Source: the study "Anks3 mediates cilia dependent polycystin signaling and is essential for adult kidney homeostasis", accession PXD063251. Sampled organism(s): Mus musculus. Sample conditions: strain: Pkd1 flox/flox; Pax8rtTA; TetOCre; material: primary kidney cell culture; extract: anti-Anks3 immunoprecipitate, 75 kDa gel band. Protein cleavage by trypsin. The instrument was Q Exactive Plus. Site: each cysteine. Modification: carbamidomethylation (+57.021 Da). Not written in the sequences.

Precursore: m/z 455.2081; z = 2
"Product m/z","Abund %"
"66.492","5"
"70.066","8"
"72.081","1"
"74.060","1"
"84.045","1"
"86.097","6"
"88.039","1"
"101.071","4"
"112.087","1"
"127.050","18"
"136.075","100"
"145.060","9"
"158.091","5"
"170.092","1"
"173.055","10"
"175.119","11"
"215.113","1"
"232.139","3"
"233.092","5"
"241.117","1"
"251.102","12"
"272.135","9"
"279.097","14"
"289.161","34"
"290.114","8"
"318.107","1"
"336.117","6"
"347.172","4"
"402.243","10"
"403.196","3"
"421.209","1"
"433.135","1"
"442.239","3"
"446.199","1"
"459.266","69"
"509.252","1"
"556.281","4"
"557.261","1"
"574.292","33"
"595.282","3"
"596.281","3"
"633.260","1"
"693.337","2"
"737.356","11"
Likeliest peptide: GDYDGIGGR
ID confidence: confident, 99%
PTMs: none
Formula: C37H56N12O15
Matched intensity: 83%
Cleavages seen: 7 of 8
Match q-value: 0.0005
Residues the ladder does not order: G1-D2
Ion assignments:
| m/z | ion |
|---|---|
| 86.097 | L/I immonium |
| 88.039 | D immonium |
| 112.087 | R-NH3 immonium |
| 136.075 | Y immonium |
| 145.060 | a(2)+ |
| 158.091 | y(1)-NH3+ |
| 173.055 | b(2)+ |
| 175.119 | y(1)+ |
| 215.113 | y(2)-NH3+ |
| 232.139 | y(2)+ |
| 251.102 | int DY-CO |
| 272.135 | y(3)-NH3+ |
| 279.097 | int DY |
| 289.161 | y(3)+ |
| 318.107 | b(3)-H2O+ |
| 336.117 | b(3)+ |
| 402.243 | y(4)+ |
| 433.135 | b(4)-H2O+ |
| 442.239 | y(5)-NH3+ |
| 446.199 | precursor-H2O++ |
| 459.266 | y(5)+ |
| 556.281 | y(6)-H2O+ |
| 557.261 | y(6)-NH3+ |
| 574.292 | y(6)+ |
| 737.356 | y(7)+ |